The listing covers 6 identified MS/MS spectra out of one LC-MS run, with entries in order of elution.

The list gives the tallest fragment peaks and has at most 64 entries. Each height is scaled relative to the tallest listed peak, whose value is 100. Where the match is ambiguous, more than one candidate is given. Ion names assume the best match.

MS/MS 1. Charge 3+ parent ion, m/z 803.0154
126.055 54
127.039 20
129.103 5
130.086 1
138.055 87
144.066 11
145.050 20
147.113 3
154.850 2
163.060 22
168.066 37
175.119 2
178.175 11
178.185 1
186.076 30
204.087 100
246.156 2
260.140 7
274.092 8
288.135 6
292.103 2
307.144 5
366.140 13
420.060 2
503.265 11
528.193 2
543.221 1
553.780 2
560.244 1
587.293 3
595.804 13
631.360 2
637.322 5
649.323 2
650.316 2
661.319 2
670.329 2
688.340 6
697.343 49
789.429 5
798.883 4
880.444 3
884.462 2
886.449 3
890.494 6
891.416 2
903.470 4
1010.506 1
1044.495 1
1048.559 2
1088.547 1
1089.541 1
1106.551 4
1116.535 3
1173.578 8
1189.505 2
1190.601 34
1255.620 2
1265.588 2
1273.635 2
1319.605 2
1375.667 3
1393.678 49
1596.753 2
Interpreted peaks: y(1) +K = 147.113, y(2) +C(cam) = 307.144, y(4) +PV = 503.265, y(5) +K = 631.360, y(7) +GT = 789.429, y(8) +N = 903.470, y(9) +W = 1089.541, b(2) +TW = 288.135, b(5) +NGT = 560.244, b(6) +K = 688.340, b(8) +PV = 884.462, b(9) +C(cam) = 1044.495, y(1)-H2O = 129.103, y(1)-NH3 = 130.086, y(8)-NH3 = 886.449, b(5)-NH3 = 543.221, b(6)-H2O = 670.329, a(2) = 260.140, oxonium HexNAc fragment = 138.055, oxonium HexNAc fragment = 144.066, oxonium HexNAc-2H2O = 168.066, oxonium HexNAc-H2O = 186.076, oxonium HexNAc = 204.087, oxonium HexHexNAc = 366.140, oxonium Hex2HexNAc = 528.193, Y0(2+) = 595.804, Y1(2+) = 697.343, Y2(2+) = 798.883, Y0 = 1190.601, Y1 = 1393.678, Y2 = 1596.753
Call: TWNGTKPVC(cam)K, glycosylated (about 1216 Da of glycan, composition uncertain)
Certainty: highly likely, 90%

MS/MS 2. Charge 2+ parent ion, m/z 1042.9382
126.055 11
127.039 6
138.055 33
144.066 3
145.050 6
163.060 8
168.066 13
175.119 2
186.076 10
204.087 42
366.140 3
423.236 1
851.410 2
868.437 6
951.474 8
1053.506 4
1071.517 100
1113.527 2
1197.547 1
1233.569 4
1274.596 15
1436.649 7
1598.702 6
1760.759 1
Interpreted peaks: y(1) +R = 175.119, y(3) +TF = 423.236, oxonium HexNAc fragment = 138.055, oxonium HexNAc fragment = 144.066, oxonium HexNAc-2H2O = 168.066, oxonium HexNAc-H2O = 186.076, oxonium HexNAc = 204.087, oxonium HexHexNAc = 366.140, Y0 = 868.437, Y1 = 1071.517, Y2 = 1274.596, Y3 = 1436.649, Y4 = 1598.702, Y5 = 1760.759
Call: MSN(HexNAc2Hex5)ITFR
Certainty: highly likely, 90%
PTMs: an N-glycan of composition HexNAc2Hex5 on N3; Explained intensity: 83%; Bond coverage: 2 of 6

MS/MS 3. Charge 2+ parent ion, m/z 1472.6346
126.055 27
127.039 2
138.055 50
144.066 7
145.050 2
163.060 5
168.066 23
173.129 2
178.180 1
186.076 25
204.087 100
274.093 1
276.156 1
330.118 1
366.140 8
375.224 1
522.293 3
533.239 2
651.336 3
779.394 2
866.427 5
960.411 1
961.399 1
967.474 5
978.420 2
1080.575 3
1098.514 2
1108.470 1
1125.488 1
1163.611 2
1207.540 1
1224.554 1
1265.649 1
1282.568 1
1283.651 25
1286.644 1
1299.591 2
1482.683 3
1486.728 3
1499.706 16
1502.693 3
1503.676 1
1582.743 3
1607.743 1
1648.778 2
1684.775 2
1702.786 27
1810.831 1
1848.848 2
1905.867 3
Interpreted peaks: y(2) +EK = 276.156, y(3) +V = 375.224, y(4) +F = 522.293, y(5) +E = 651.336, y(6) +Q = 779.394, y(7) +S = 866.427, y(8) +T = 967.474, y(9) +M = 1098.514, y(11) +SN = 1299.591, b(5) = 533.239, b(9) = 978.420, b(10) +F = 1125.488, b(11) +V = 1224.554, y(11)-NH3 = 1282.568, b(9)-H2O = 960.411, b(9)-NH3 = 961.399, b(10)-NH3 = 1108.470, b(11)-NH3 = 1207.540, a(2) = 173.129, oxonium HexNAc fragment = 138.055, oxonium HexNAc fragment = 144.066, oxonium HexNAc-2H2O = 168.066, oxonium HexNAc-H2O = 186.076, oxonium HexNAc = 204.087, oxonium HexHexNAc = 366.140, Y0 = 1499.706, Y1 = 1702.786, Y1+Fuc = 1848.848, Y2 = 1905.867
Call: SISNMTSQEFVEK carrying about 1445 Da of N-glycan of unsettled composition
Certainty: highly likely, 90%

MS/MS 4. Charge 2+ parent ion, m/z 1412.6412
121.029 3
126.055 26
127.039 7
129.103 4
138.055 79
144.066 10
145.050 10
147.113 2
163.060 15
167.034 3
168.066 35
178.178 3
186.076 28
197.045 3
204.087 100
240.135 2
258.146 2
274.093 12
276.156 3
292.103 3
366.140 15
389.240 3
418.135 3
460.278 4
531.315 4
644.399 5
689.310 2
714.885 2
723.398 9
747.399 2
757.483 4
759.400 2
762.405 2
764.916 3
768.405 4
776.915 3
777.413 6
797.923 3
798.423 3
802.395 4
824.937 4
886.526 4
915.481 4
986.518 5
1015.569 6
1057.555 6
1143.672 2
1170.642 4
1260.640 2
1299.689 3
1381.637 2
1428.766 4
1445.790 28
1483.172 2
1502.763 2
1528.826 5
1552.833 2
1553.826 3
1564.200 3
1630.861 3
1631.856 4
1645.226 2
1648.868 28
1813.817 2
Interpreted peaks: y(1) +K = 147.113, y(2) +E = 276.156, y(3) +L = 389.240, y(4) +A = 460.278, y(5) +A = 531.315, y(6) +L = 644.399, y(7) +I = 757.483, y(8) +E = 886.526, y(9) +E = 1015.569, y(10) +K = 1143.672, b(6) = 689.310, b(7) +I = 802.395, b(8) +L = 915.481, b(9) +A = 986.518, b(10) +A = 1057.555, b(11) +L = 1170.642, b(12) +E = 1299.689, y(1)-H2O = 129.103, y(2)-H2O = 258.146, oxonium HexNAc fragment = 138.055, oxonium HexNAc fragment = 144.066, oxonium HexNAc-2H2O = 168.066, oxonium HexNAc-H2O = 186.076, oxonium HexNAc = 204.087, oxonium HexHexNAc = 366.140, Y0(2+) = 723.398, Y1(2+) = 824.937, Y0 = 1445.790, Y1 = 1648.868
Call: NSTKEEILAALEK, glycosylated (about 1378 Da of glycan, composition uncertain)
Certainty: highly likely, 90%

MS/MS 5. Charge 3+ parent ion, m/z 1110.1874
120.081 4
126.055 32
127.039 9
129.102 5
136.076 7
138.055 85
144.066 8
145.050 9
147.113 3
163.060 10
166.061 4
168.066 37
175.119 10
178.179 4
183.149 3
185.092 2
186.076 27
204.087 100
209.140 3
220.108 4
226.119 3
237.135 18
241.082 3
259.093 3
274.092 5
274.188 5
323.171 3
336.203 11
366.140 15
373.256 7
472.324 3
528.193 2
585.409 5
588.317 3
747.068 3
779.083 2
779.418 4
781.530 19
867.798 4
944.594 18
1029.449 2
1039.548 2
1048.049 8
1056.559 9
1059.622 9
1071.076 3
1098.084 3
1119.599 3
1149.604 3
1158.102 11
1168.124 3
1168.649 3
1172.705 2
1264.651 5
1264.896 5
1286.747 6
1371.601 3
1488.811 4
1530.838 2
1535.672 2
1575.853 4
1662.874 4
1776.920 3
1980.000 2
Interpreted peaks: y(1) +R = 175.119, y(2) +V = 274.188, y(3) +V = 373.256, y(4) +V = 472.324, y(5) +L = 585.409, y(7) +PV = 781.530, y(8) +Y = 944.594, y(9) +D = 1059.622, y(10) +L = 1172.705, y(11) +N = 1286.747, y(13) +SD = 1488.811, y(14) +S = 1575.853, y(15) +S = 1662.874, y(16) +N = 1776.920, b(2) +VH = 237.135, b(3) +V = 336.203, y(14)-H2O(2+) = 779.418, a(2) = 209.140, oxonium HexNAc fragment = 138.055, oxonium HexNAc fragment = 144.066, oxonium HexNAc-2H2O = 168.066, oxonium HexNAc-H2O = 186.076, oxonium HexNAc = 204.087, oxonium HexHexNAc = 366.140, oxonium Hex2HexNAc = 528.193, Y0(2+) = 1056.559, Y1(2+) = 1158.102, Y immonium = 136.076
Call: VHVN(HexNAc2Hex5)SSSDNLDYPVLVVVR
Certainty: highly likely, 90%
PTMs: an N-glycan of composition HexNAc2Hex5 on N4; Explained intensity: 72%; Bond coverage: 15 of 18

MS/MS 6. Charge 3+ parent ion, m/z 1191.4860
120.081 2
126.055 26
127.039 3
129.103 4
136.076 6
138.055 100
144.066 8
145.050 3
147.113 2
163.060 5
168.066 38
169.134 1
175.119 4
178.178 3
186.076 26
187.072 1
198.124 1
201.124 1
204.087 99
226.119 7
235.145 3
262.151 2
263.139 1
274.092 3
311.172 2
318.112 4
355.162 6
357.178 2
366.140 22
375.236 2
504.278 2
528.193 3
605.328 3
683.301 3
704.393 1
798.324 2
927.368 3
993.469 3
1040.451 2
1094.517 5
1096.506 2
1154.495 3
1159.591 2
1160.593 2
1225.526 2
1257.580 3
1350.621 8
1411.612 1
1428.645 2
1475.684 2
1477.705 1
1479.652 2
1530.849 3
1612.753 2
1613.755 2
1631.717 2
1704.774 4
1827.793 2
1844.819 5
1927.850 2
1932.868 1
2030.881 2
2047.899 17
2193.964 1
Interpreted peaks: y(1) +R = 175.119, y(2) +S = 262.151, y(3) +L = 375.236, y(4) +E = 504.278, y(5) +T = 605.328, y(6) +V = 704.393, y(8) +C(cam)E = 993.469, y(9) +T = 1094.517, y(10) +Y = 1257.580, y(12) +GN = 1428.645, b(2) +DA = 187.072, b(3) +M = 318.112, y(12)-NH3 = 1411.612, oxonium HexNAc fragment = 138.055, oxonium HexNAc fragment = 144.066, oxonium HexNAc-2H2O = 168.066, oxonium HexNAc-H2O = 186.076, oxonium HexNAc = 204.087, oxonium HexHexNAc = 366.140, oxonium Hex2HexNAc = 528.193, Y1(3+) = 683.301, Y0 = 1844.819, Y1 = 2047.899, Y1+Fuc = 2193.964, internal VT = 201.124, Y immonium = 136.076
Call: DAMVGN(HexNAc3Hex6Fuc1)YTC(cam)EVTELSR
Certainty: highly likely, 90%
PTMs: an N-glycan of composition HexNAc3Hex6Fuc1 on N6 and carbamidomethylation on C9; Explained intensity: 75%; Bond coverage: 12 of 15

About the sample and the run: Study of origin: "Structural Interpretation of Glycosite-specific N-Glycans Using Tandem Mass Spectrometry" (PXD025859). Recorded for this sample: organism: Mus musculus; material: brain; treatment: untreated; extract: MAX glycopeptide enrichment. The protease used was trypsin. Measured on Orbitrap Fusion Lumos (HCD).